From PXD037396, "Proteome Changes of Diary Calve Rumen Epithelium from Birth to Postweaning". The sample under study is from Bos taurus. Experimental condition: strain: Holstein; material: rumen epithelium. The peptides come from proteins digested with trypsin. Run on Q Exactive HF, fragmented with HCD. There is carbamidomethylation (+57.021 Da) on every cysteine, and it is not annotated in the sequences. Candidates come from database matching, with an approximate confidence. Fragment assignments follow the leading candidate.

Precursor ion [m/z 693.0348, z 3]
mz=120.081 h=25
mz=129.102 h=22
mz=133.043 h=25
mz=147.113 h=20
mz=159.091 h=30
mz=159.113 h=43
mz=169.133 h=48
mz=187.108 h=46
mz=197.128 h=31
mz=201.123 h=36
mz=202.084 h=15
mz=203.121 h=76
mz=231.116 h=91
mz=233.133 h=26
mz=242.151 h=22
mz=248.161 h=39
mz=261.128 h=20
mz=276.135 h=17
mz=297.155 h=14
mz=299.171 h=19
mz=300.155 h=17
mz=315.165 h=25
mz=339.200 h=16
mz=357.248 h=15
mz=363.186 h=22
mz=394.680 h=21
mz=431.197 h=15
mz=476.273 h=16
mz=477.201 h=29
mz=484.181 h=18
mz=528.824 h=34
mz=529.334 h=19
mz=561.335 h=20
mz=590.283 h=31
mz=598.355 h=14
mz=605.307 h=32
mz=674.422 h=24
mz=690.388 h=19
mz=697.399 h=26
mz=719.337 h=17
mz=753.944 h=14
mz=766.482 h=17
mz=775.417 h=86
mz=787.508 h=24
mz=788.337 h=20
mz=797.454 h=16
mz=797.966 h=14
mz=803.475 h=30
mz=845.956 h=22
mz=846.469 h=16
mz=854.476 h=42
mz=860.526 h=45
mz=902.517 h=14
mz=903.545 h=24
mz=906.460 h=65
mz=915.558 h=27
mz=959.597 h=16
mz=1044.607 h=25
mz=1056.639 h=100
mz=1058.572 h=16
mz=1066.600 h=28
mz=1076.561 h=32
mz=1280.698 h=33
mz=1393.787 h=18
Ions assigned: 120.081 -> Imm-F, 129.102 -> y1-H2O, 147.113 -> y1, 159.113 -> a2, 187.108 -> b2, 248.161 -> y2, 299.171 -> internal IQG, 300.155 -> internal GIE, 363.186 -> y3, 431.197 -> internal MGIE, 476.273 -> y4, 598.355 -> b6, 605.307 -> y5, 775.417 -> y7, 906.460 -> y8, 1058.572 -> b10, 1076.561 -> y10
Peptide matches:
1. SVIQGLFQQGLMGIEIDTK | 98%
Modifications: none; Molecular formula: C92H153N23O29S; Monoisotopic mass: 2076.0925 Da; Bond coverage: 11 of 18; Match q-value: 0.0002; Protein: Short/branched chain specific acyl-CoA dehydrogenase, mitochondrial (ACADSB, Q5EAD4); Protein's organism: Bos taurus; Residues the ladder does not order: S1-V2, I3-L6, F7-Q9, G13-I14
Another precursor seems to contribute: MVVPVAALFTPLK/2 at m/z 693.41, with 231.116 -> b2, 357.248 -> y3, 860.526 -> y8, 959.597 -> y9, 1056.639 -> y10